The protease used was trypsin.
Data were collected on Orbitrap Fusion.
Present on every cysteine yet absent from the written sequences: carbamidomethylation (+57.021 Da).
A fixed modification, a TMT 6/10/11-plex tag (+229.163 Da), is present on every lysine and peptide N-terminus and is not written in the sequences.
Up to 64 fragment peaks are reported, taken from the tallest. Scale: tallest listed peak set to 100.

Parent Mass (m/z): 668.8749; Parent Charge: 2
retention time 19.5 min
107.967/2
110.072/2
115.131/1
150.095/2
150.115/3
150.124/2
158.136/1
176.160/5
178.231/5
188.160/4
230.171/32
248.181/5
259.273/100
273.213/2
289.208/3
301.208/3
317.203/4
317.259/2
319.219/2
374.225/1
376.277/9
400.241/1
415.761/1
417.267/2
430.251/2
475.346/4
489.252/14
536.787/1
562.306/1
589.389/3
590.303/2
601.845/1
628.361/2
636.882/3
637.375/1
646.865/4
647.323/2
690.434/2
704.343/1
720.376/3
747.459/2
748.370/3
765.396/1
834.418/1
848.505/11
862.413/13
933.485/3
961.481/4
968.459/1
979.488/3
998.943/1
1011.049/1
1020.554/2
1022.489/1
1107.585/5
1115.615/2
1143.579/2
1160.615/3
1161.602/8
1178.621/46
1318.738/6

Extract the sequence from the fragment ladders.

The precursor has m/z 668.8749 and charge 2+, which gives a neutral mass of 1335.735 Da.

y ladder as read from the C-terminus, with water plus a proton (19.018) as the base:
y1 376.277: +357.259 = K(+229.16)
y2 475.346: +99.069 = V
y3 589.389: +114.043 = N
y4 690.434: +101.045 = T
y5 747.459: +57.025 = G
y6 848.505: +101.046 = T
y8 1020.554: +172.049 = perhaps D + G (order unknown)
The gap from the last y ion to the whole peptide (MH+) is 316.19, which corresponds to S with the terminal +229.16

b ladder (N-terminus first), start = proton (1.007):
b1 317.203: +316.196 = S with the terminal +229.16
b2 374.225: +57.022 = G
b3 489.252: +115.027 = D
b4 590.303: +101.051 = T
b5 647.323: +57.020 = G
b6 748.370: +101.047 = T
b7 862.413: +114.043 = N
b8 961.481: +99.068 = V
Gap between the last b ion and the whole peptide (MH+, less water): 357.25 = K(+229.16)

Peptide match SGDTGTNVK; calc. mass 1335.740 Da.

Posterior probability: 99%
Identified fragments:
* 230.17 = intact tag
* 289.21 = a1
* 317.20 = b1
* 374.23 = b2
* 376.28 = y1
* 475.35 = y2
* 489.25 = b3
* 562.31 = a4
* 589.39 = y3
* 590.30 = b4
* 647.32 = b5
* 690.43 = y4
* 720.38 = a6
* 747.46 = y5
* 748.37 = b6
* 834.42 = a7
* 848.51 = y6
* 862.41 = b7
* 933.49 = a8
* 961.48 = b8
* 1020.55 = y8